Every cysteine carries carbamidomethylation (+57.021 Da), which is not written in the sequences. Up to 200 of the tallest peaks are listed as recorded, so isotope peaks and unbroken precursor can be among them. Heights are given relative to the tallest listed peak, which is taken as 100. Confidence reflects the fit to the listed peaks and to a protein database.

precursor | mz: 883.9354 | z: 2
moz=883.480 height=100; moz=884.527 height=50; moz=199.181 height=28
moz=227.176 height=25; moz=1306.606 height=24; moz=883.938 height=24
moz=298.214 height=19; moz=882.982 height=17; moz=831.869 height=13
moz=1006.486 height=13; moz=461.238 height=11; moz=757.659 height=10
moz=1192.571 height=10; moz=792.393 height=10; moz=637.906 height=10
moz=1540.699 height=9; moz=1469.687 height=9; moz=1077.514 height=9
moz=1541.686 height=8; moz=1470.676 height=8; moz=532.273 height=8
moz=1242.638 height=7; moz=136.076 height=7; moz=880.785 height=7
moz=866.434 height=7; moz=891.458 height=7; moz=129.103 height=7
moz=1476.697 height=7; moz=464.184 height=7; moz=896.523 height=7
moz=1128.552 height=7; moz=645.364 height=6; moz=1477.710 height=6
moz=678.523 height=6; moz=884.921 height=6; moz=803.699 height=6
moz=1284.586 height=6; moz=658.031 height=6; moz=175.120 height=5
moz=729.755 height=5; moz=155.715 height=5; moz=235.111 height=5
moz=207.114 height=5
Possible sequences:
  IIAYNDADVM(ox)LAGGAEK | 0.99
Calculated monoisotopic mass: 1765.8557 Da; Mass error: +0.3 ppm; Bond coverage: 11 of 16; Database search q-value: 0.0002; Order not fixed by the main ion series: G13-K17
Peak labels: 129.103 -> y1-18, 136.076 -> imm. Y, 199.181 -> a2, 227.176 -> b2, 298.214 -> b3, 461.238 -> y5, 532.273 -> y6, 645.364 -> y7, 792.393 -> y8, 883.938 -> precursor(2+), 891.458 -> y9, 1006.486 -> y10, 1077.514 -> y11, 1128.552 -> y12-64, 1192.571 -> y12, 1242.638 -> b12-64, 1306.606 -> y13, 1469.687 -> y14, 1476.697 -> y15-64, 1477.710 -> y15-64 iso1, 1540.699 -> y15

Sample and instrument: Enzymatic digestion was performed using trypsin. The fragmentation method was HCD, and the measurements were made on LTQ Orbitrap Elite.